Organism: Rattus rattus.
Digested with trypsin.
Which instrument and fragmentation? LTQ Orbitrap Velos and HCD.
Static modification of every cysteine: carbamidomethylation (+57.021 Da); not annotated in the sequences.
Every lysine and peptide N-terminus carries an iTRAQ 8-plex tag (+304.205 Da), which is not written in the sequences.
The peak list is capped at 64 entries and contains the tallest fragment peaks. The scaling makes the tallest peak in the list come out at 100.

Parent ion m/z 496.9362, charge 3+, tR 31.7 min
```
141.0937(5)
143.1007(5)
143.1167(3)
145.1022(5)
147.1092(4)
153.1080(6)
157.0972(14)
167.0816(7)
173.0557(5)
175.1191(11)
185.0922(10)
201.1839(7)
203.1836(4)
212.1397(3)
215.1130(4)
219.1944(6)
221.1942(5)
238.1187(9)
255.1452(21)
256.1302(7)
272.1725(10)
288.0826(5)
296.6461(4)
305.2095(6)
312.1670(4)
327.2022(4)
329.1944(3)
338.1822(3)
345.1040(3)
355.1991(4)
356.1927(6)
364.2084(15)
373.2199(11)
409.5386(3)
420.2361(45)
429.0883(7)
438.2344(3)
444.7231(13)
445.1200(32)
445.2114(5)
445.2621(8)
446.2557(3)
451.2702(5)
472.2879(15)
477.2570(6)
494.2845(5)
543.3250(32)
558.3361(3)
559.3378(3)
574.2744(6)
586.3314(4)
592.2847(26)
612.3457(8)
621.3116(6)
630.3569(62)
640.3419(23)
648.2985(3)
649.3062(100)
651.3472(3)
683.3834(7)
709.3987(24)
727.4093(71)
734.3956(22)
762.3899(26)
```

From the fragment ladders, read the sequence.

For the precursor at m/z 496.9362 in charge state 3+, the neutral mass is 1487.787 Da.

y-ion series, C-terminus onward, starting at 19.018 (water plus a proton):
y1 175.1191: +156.1013 = R
y2 272.1725: +97.0534 = P
y3 373.2199: +101.0474 = T
y4 472.2879: +99.0680 = V
y5 543.3250: +71.0371 = A
y6 630.3569: +87.0319 = S
y7 727.4093: +97.0524 = P
From the last y ion up to MH+: 761.38 = an unread stretch

The b ladder begins at 1.007 (a proton) and is read from the N-terminus:
b1 420.2361: +419.2288 = a mass that would fit D, after taking off the terminal +304.21
b2 477.2570: +57.0209 = G
b3 592.2847: +115.0277 = D
b4 649.3062: +57.0215 = G
b5 762.3899: +113.0837 = L/I

These steps get as far as [419.2288 Da]GDGLPSAVTPR, leaving the gaps open. Mass does not tell L from I, so L stands for either.

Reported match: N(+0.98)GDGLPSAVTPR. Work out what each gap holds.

419.2288 = (+304.21)-N(+0.98) (calculated 419.232)
Calculated mass 1487.789 Da; observed 1487.787 Da.

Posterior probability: 99%
Labelled peaks: 175.1191 = y1, 272.1725 = y2, 373.2199 = y3, 472.2879 = y4, 543.3250 = y5, 630.3569 = y6, 727.4093 = y7, 364.2084 = y7^2, 338.1822 = y10^3, 420.2361 = b1, 477.2570 = b2, 592.2847 = b3, 649.3062 = b4, 762.3899 = b5, 255.1452 = y2-17, 356.1927 = y3-17, 612.3457 = y6-18, 709.3987 = y7-18, 574.2744 = b3-18, 621.3116 = a4, 734.3956 = a5, 157.0972 = PS-28 internal, 167.0816 = PS-18 internal, 173.0557 = GD internal, 185.0922 = PS internal, 238.1187 = PSA-18 internal, 256.1302 = PSA internal, 355.1991 = GLPS internal, 305.2095 = intact tag